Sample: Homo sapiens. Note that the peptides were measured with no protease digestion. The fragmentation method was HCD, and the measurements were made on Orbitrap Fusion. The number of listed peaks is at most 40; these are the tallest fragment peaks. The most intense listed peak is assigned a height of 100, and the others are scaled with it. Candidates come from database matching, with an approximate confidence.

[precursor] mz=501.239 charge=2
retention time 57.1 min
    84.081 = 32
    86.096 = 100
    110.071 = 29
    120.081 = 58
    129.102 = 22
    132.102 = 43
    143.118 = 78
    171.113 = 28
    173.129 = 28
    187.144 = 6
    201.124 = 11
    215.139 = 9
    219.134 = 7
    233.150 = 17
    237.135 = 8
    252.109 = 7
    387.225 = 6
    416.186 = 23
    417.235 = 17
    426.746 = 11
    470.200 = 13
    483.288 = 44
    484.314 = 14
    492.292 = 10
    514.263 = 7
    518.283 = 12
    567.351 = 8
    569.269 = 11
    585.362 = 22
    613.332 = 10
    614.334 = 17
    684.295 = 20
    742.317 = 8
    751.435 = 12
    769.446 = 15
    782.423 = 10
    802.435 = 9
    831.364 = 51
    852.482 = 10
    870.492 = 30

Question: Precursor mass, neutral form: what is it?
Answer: 1000.463 Da, calculated as (m/z − 1.00728) × 2.

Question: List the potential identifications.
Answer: GLFDVHNEA
Confidence: 99%

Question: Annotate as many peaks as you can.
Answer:
immonium L/I	86.096
immonium H	110.071
immonium F	120.081
a(2)	143.118
b(2)	171.113
VH internal	237.135
HN internal	252.109
y(7)(2+)	416.186
y(4)	470.200
b(5)-H2O	514.263
y(5)	569.269
y(6)	684.295
y(7)	831.364
Apparently also in the isolation window: KLLETPSTL (2+, m/z 501.30): y(1) 132.102, y(2) 233.150, y(4) 417.235, b(4) 484.314, y(5) 518.283, b(5) 585.362, b(7) 769.446, b(8) 870.492